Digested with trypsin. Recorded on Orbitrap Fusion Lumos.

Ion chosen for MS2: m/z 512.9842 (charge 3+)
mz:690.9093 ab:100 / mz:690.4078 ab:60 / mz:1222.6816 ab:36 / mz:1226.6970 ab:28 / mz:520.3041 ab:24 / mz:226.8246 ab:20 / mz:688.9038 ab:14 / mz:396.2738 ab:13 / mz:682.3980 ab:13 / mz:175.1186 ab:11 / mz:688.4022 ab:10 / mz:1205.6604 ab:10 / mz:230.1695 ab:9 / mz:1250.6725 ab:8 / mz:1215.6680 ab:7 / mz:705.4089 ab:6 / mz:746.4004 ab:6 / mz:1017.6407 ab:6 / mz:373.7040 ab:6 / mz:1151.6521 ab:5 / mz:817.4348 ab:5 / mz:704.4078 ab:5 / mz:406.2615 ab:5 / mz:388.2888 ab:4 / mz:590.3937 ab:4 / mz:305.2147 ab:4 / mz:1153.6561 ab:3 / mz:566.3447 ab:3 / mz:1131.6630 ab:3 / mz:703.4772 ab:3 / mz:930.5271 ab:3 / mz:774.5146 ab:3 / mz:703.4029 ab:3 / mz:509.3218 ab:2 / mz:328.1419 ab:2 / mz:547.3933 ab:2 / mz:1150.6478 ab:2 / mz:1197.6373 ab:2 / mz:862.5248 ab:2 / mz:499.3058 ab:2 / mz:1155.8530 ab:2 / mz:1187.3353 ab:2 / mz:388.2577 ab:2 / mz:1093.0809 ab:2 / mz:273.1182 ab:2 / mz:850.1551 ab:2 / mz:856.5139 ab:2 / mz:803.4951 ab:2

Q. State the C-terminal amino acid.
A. R = arginine.

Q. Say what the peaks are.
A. 175.1186 y1 +R, 396.2738 y4^2+ +ALK[TMTpro], 1017.6407 y6 +PE, 509.3218 y6^2+, 566.3447 y7^2+ +N, 406.2615 b1 +[TMTpro]-T, 520.3041 b2 +N, 746.4004 b4 +PE, 817.4348 b5 +A, 930.5271 b6 +L, 590.3937 y2-NH3, 703.4772 y3-NH3, 774.5146 y4-NH3, 305.2147 intact tag

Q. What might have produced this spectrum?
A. [TMTpro]-TNPEALK[TMTpro]R
Estimated confidence: confident, 99%
Next best: none in contention

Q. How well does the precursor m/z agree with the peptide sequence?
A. Computed m/z 512.9833, giving +1.8 ppm error.

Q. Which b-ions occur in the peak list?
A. b1, b2, b4, b5 and b6.